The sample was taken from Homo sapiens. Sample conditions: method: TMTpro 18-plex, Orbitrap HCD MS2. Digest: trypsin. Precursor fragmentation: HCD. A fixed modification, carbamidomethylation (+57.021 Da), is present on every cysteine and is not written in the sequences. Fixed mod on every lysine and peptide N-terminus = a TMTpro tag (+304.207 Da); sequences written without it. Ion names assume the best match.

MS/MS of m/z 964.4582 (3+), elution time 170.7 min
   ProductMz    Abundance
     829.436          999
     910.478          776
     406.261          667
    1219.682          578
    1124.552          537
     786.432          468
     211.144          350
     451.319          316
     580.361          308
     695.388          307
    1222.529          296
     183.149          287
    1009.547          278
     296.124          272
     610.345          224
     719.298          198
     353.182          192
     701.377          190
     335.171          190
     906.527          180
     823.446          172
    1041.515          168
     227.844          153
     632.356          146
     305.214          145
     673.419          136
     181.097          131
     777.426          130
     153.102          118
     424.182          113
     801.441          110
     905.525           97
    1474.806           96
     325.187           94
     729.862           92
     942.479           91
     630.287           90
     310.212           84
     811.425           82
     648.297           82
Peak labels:
451.319,y1 +K
580.361,y2 +E
695.388,y3 +D
823.446,y4 +Q
910.478,y5 +S
1009.547,y6 +V
1219.682,y8 +PL
610.345,y8^2
1474.806,y11 +PGT
786.432,y12^2 +P
406.261,b1 +T
632.356,b3 +PE
777.426,y12-H2O^2
701.377,b4-H3PO4
829.436,b5-H3PO4
1041.515,b7-H3PO4
1222.529,b8-H3PO4
183.149,int(PL-CO)
211.144,int(PL)
310.212,int(PLV)
353.182,int(PPGT)
305.214,cleaved tag
ID: TPES(+79.97)QPDT(+79.97)PPGTPLVSQDEK
Estimated confidence: high
Lower-ranked matches: none
Elemental formula: C106[13C]14H195N25[15N]4O48P2; Calculated mass: 2890.3536 Da; Share of listed intensity explained: 72%; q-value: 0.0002